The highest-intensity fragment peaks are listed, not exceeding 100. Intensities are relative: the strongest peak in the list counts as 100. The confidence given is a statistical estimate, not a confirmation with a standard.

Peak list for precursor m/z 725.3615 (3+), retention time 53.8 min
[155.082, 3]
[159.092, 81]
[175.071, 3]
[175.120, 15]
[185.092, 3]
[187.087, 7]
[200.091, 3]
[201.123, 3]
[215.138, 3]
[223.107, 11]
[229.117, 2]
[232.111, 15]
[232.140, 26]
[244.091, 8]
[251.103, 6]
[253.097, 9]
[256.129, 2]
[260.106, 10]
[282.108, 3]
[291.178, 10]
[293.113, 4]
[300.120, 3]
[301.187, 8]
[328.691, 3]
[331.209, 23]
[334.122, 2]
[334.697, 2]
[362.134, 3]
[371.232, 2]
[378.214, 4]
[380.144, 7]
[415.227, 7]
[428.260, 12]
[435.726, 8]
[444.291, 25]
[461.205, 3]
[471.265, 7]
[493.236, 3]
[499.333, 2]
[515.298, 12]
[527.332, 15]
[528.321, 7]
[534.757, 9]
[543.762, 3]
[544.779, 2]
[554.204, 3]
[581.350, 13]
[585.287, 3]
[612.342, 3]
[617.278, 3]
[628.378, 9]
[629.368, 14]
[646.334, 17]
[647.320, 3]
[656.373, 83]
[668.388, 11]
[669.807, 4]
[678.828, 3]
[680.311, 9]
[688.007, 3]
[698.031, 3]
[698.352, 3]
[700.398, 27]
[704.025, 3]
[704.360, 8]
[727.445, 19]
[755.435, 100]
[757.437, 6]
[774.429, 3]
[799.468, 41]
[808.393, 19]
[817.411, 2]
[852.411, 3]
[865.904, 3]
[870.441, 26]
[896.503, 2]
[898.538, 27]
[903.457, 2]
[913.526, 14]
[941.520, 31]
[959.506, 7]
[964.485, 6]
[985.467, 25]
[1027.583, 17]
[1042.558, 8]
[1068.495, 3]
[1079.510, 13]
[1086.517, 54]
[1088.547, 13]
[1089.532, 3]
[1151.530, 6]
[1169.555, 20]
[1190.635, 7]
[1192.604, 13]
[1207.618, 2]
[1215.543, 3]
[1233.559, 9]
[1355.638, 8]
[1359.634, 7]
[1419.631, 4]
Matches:
1) RITGVEVWM[+15.9949]TDDSSHLVGR: 99%
Modified residues: oxidation on M9
Theoretical neutral mass: 2173.0586 Da
Mass error: +1.9 ppm
Explained intensity: 63%
Bond coverage: 15 of 18
From protein: Jacalin-type lectin domain-containing protein (DPMN_032081, A0A9D4M163)
Organism: Dreissena polymorpha
Measured neutral mass: 2173.063 Da
Peak annotations: imm W 159.092 | SS internal 175.071 | y1 175.120 | VE-CO internal 201.123 | IT internal 215.138 | VE internal 229.117 | y2 232.140 | y5²⁺ 291.178 | b6²⁺ 328.691 | y3 331.209 | WM[+15.9949] internal 334.122 | y6²⁺ 334.697 | ITGV internal 371.232 | y7²⁺ 378.214 | b4 428.260 | y8²⁺ 435.726 | y4 444.291 | b8²⁺ 471.265 | y9²⁺ 493.236 | a5 499.333 | b5 527.332 | y10-H2O²⁺ 534.757 | y10²⁺ 543.762 | b9²⁺ 544.779 | y5 581.350 | y11²⁺ 617.278 | a6 628.378 | b6 656.373 | y6 668.388 | precursor-CH4SO³⁺ 704.025 | precursor-CH4SO³⁺ isotope 704.360 | a7 727.445 | b7 755.435 | b15²⁺ 865.904 | y8 870.441 | a8 913.526 | b8 941.520 | y9 985.467 | y10-H2O 1068.495 | y10 1086.517 | b9 1088.547 | y11-CH4SO 1169.555 | y11-H2O 1215.543 | y11 1233.559 | y12-CH4SO 1355.638 | b12 1419.631

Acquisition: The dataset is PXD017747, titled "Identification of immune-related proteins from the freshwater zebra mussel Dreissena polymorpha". The sample was obtained from Dreissena polymorpha. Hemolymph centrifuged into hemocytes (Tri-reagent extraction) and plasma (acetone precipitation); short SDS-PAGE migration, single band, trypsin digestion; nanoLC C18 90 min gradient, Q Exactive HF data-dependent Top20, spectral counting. Digestion of the proteins employed trypsin. Spectra were acquired on Q Exactive HF.